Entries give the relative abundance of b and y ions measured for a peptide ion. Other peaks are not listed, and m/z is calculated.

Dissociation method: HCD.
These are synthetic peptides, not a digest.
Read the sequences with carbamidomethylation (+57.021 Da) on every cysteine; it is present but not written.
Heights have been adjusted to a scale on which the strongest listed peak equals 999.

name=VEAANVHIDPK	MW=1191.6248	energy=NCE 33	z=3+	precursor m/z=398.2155
#ProductMz,RelativeIntensity,assignment
147.1128,230,y(1)
229.1183,170,b(2)
244.1656,999,y(2)
300.1554,20,b(3)
359.1925,20,y(3)
472.2766,10,y(4)
475.2405,10,b(9)++
485.2354,20,b(5)
609.3355,30,y(5)
708.4039,10,y(6)
721.3628,130,b(7)

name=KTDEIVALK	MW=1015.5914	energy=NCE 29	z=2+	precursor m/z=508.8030
#ProductMz,RelativeIntensity,assignment
147.1128,532,y(1)
230.1499,65,b(2)
260.1969,196,y(2)
331.2340,261,y(3)
343.6896,33,b(6)++
345.1768,65,b(3)
379.2082,22,b(7)++
430.3024,130,y(4)
474.2195,33,b(4)
543.3865,98,y(5)
587.3035,87,b(5)
672.4291,152,y(6)
686.3719,141,b(6)
757.4091,348,b(7)
787.4560,489,y(7)
870.4931,337,b(8)
888.5037,999,y(8)

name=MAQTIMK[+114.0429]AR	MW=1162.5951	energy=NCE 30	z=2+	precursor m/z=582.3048
#ProductMz,RelativeIntensity,assignment
175.1190,130,y(1)
203.0849,160,b(2)
246.1561,150,y(2)
310.1709,20,y(4)++
331.1435,210,b(3)
366.7129,20,y(5)++
432.1911,140,b(4)
481.2660,40,y(7)++
488.2939,250,y(3)
516.7845,20,y(8)++
545.2752,50,b(5)
619.3344,999,y(4)
732.4185,559,y(5)
833.4662,929,y(6)
961.5248,300,y(7)
1032.5619,120,y(8)

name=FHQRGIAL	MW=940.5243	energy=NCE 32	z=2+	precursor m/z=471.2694
#ProductMz,RelativeIntensity,assignment
132.1019,170,y(1)
203.1390,150,y(2)
285.1346,539,b(2)
313.6615,140,b(5)++
370.2036,270,b(6)++
397.7352,999,y(7)++
405.7221,240,b(7)++
413.1932,30,b(3)
529.3456,120,y(5)
569.2943,30,b(4)
626.3157,100,b(5)
657.4042,929,y(6)
739.3998,120,b(6)
794.4631,150,y(7)
810.4370,90,b(7)

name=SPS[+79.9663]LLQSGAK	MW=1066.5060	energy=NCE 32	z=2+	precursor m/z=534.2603
#ProductMz,RelativeIntensity,assignment
147.1128,539,y(1)
185.0921,849,b(2)
218.1499,140,y(2)
275.1714,140,y(3)
302.1767,80,y(6)++
352.0904,110,b(3)
362.2034,579,y(4)
490.2620,639,y(5)
490.7443,579,y(9)++
603.3461,999,y(6)
716.4301,420,y(7)
883.4285,330,y(8)

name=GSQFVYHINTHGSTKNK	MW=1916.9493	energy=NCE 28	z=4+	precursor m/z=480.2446
#ProductMz,RelativeIntensity,assignment
145.0608,202,b(2)
147.1128,63,y(1)
261.1557,63,y(2)
273.1194,38,b(3)
317.6796,38,y(6)++
386.2090,63,y(7)++
412.8863,139,y(11)+++
420.1878,13,b(4)
436.7329,51,y(8)++
467.2408,493,y(12)+++
490.2984,25,y(4)
493.7543,114,y(9)++
500.2635,291,y(13)+++
549.2864,999,y(14)+++
550.2964,266,y(10)++
574.2802,13,b(10)++
577.3304,51,y(5)
591.9725,76,y(15)+++
618.8258,303,y(11)++
634.3519,202,y(6)
700.3575,443,y(12)++
749.8917,139,y(13)++
771.4108,38,y(7)
823.4259,51,y(14)++
986.5014,63,y(9)
1099.5854,25,y(10)